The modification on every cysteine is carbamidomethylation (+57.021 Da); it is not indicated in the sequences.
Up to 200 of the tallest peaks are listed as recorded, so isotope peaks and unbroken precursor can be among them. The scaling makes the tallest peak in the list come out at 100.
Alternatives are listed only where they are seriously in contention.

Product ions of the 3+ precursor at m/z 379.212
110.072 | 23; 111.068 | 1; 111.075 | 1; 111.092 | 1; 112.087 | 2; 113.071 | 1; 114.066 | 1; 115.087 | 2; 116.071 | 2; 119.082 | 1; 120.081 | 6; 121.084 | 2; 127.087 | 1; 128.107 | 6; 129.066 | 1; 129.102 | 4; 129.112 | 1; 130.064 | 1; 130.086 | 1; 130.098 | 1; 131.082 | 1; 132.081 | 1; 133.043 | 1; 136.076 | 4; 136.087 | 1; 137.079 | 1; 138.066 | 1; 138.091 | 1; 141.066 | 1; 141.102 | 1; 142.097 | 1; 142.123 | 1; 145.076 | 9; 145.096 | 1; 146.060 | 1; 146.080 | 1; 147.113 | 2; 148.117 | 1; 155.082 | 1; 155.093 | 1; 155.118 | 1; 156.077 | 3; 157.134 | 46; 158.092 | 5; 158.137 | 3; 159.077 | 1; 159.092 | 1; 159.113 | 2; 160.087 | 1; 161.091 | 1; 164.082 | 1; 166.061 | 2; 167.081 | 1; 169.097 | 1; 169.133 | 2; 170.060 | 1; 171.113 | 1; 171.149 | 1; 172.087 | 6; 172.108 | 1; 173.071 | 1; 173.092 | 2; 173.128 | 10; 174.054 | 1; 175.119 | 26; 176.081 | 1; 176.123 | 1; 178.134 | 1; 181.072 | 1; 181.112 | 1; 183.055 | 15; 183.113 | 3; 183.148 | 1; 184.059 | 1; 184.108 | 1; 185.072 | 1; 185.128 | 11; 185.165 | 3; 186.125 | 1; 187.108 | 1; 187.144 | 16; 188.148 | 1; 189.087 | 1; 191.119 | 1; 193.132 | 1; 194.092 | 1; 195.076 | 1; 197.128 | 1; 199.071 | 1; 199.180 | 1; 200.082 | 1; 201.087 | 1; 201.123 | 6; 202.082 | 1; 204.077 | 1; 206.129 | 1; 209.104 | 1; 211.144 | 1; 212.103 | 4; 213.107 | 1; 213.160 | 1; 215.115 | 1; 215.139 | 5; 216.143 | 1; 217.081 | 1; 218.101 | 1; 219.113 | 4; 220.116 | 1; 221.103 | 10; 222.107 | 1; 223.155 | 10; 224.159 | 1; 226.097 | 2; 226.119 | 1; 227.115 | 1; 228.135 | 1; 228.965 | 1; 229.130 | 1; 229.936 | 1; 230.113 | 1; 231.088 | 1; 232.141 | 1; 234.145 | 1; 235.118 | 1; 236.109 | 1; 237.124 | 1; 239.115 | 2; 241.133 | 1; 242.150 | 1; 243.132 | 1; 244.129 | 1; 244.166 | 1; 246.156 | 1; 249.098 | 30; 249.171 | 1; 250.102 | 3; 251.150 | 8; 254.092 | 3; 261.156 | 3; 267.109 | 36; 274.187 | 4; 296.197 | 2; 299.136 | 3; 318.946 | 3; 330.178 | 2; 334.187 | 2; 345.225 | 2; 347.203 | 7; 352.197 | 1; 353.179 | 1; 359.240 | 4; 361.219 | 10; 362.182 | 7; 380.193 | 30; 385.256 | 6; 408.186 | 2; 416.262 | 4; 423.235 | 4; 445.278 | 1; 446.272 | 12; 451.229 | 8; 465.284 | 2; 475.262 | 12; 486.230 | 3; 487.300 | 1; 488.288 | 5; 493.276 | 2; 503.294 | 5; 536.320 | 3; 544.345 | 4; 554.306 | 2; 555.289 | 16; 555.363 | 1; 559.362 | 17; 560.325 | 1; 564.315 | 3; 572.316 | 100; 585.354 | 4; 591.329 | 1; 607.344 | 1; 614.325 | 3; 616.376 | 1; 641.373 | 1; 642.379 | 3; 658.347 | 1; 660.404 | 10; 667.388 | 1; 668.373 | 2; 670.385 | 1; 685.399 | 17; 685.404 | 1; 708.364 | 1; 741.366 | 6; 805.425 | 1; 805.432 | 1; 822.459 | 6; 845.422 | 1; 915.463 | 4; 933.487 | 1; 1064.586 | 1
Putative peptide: ALEHIPNSVR
Confidence: secure
Runners-up: nothing close
PTMs: none
Elemental formula: C49H82N16O15
Cleavages seen: 9 of 9
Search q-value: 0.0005
Order taken from the database: none
Matched peaks: y(1) +R 175.119 | y(2) +V 274.187 | y(3) +S 361.219 | y(3) 2+ 181.112 | y(4) +N 475.262 | y(5) +P 572.316 | y(6) +I 685.399 | y(7) +H 822.459 | y(9) +LE 1064.586 | b(2) +AL 185.128 | b(4) +EH 451.229 | b(4) 2+ 226.119 | b(5) +I 564.315 | y(1)-NH3 158.092 | y(3)-H2O 2+ 172.108 | y(4)-H2O 2+ 229.130 | y(5)-H2O 554.306 | y(5)-NH3 555.289 | y(6)-H2O 667.388 | y(6)-NH3 668.373 | y(7)-NH3 805.432 | y(8)-H2O 933.487 | b(8)-NH3 845.422 | a(2) 157.134 | a(4) 423.235 | a(5) 536.320 | internal SV-CO 159.113 | internal SV-H2O 169.097 | internal IP-CO 183.148 | internal PN-CO 184.108 | internal SV 187.108 | internal NS 202.082 | internal IP 211.144 | internal PN 212.103 | internal LE-CO 215.139 | internal HI-CO 223.155 | internal EH-CO 239.115 | internal LE 243.132 | internal EH-H2O 249.098 | internal HI 251.150 | internal EH 267.109 | internal PNS 299.136 | internal LEH-H2O 362.182 | internal LEH 380.193 | internal LEHI 493.276 | immonium H 110.072 | immonium R-NH3 112.087 | immonium R 129.112 | immonium H isotope 111.075 | a(2) isotope 158.137 | y(1) isotope 176.123 | internal PN isotope 213.107 | internal LE-CO isotope 216.143 | internal HI-CO isotope 224.159 | internal EH-H2O isotope 250.102

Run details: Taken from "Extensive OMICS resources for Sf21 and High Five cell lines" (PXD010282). Organisms in this study: Spodoptera frugiperda and Trichoplusia ni. Digestion of the proteins employed trypsin. Note that fragments of known charge are reported as if singly charged.